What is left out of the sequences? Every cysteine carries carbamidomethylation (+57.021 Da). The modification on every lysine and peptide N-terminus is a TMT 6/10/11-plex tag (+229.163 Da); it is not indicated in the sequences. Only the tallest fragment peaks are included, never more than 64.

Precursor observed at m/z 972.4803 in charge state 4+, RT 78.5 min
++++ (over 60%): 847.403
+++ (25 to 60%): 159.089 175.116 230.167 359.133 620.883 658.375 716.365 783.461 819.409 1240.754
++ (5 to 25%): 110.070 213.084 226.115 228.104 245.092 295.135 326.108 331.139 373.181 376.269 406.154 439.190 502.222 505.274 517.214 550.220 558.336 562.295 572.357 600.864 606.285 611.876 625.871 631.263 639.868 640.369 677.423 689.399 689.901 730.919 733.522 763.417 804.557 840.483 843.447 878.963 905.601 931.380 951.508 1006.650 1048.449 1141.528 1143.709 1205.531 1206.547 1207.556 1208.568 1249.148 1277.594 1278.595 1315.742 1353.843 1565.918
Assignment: STSGPGMPM[Oxidation]NWPQFEEWNPDLPHTTAKK
Confidence: 0.98
Not ruled out: -
Molecular formula: C166[13C]12H267N40[15N]3O50S2
Monoisotopic mass: 3885.9427 Da
Error: -13.0 ppm
Backbone bonds with an ion: 15 of 27
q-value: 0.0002
Protein: Protein kinase C and casein kinase substrate in neurons protein 1 (Pacsin1, Q61644)
Residues: 286-313
Residues whose order the peaks leave open: S1-S3, P5-G6, P8-N10, W11-W17, P19-D20
Ion assignments: 376.269 [y1] | 733.522 [y2] | 804.557 [y3] | 905.601 [y4] | 1006.650 [y5] | 1143.709 [y6] | 572.357 [y6 2+] | 1240.754 [y7] | 620.883 [y7 2+] | 1353.843 [y8] | 677.423 [y8 2+] | 1565.918 [y10] | 783.461 [y10 2+] | 840.483 [y11 2+] | 505.274 [b3] | 562.295 [b4] | 716.365 [b6] | 847.403 [b7] | 1205.531 [b10] | 611.876 [y7-H2O 2+] | 1141.528 [b10-CH4SO] | 819.409 [a7] | 213.084 [int(PD)] | 226.115 [int(PQ)] | 245.092 [int(PM[Oxidation])] | 359.133 [int(PM[Oxidation]N)] | 373.181 [int(PQF)] | 406.154 [int(FEE)] | 502.222 [int(PQFE)] | 631.263 [int(PQFEE)] | 110.070 [Imm-H] | 159.089 [Imm-W] | 230.167 [whole tag]

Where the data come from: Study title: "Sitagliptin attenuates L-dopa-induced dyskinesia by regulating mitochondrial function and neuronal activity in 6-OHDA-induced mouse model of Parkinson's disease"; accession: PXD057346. The biological material was derived from Mus musculus. Sample conditions: run type: fraction series; material: striatum; mixed conditions: vehicle + L-dopa and sitagliptin + L-dopa; fraction: fraction 11. Digestion protease: trypsin. Data were collected with HCD fragmentation on Orbitrap Exploris 240.